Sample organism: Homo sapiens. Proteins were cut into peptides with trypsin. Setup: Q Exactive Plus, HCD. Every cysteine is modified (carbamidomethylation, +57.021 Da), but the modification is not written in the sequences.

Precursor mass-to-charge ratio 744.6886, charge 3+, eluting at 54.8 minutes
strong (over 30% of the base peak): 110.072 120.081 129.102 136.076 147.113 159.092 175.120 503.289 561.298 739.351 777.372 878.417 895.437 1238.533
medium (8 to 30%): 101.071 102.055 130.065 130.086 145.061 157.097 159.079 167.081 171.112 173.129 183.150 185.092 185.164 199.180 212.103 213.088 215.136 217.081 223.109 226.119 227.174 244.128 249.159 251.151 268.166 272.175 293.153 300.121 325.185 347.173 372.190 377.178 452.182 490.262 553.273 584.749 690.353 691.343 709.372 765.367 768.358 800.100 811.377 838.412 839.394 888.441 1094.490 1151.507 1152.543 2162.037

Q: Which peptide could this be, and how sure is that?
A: GTHTGVWVGVSGSETSEALSRD
How sure: 99%

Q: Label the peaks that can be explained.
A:
* 102.055 = immonium E
* 110.072 = immonium H
* 159.079 = b2
* 159.092 = immonium W
* 226.119 = int(GVS-18)
* 244.128 = int(GVS)
* 377.178 = y3
* 490.262 = y4
* 553.273 = b6
* 561.298 = y5
* 690.353 = y6
* 739.351 = b7
* 777.372 = y7
* 838.412 = b8
* 878.417 = y8
* 895.437 = b9
* 1094.490 = y10
* 1151.507 = y11
* 1238.533 = y12

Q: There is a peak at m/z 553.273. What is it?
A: Peak m/z 553.273 -> b6: the first 6 residues (GTHTGV), charge 1+.

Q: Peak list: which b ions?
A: b2, b6, b7, b8 and b9.